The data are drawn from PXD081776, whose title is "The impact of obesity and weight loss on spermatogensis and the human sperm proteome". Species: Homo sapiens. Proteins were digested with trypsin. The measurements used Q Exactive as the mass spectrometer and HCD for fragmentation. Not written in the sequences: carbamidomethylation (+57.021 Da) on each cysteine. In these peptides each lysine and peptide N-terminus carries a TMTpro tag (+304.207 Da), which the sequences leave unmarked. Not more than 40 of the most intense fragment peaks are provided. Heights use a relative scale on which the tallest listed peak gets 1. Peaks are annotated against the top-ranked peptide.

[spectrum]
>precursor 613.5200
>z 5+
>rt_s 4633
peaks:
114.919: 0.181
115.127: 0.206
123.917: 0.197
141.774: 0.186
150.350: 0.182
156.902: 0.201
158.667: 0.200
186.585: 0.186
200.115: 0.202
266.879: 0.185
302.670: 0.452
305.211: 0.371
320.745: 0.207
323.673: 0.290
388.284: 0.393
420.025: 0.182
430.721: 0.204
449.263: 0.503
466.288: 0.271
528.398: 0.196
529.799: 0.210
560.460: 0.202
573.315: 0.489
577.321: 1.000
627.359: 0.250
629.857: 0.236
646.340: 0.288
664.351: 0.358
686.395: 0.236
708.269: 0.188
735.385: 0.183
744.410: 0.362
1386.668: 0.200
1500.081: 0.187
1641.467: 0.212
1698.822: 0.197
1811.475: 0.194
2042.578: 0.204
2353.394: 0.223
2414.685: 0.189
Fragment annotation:
ion	m/z
b3	577.321
b2	449.263
y7 2+	573.315
intact tag	305.211
b4	664.351
b4-H2O	646.340
y9 2+	686.395
y8 2+	629.857
y6 2+	529.799
b5	735.385
Top candidate: SGQSADS[+79.9663]KQDLLSHEQKGR
ID confidence: high, 90%
Formula: C107[13C]21H215N32[15N]6O45P
Share of listed intensity explained: 37%
Cleavages seen: 8 of 18
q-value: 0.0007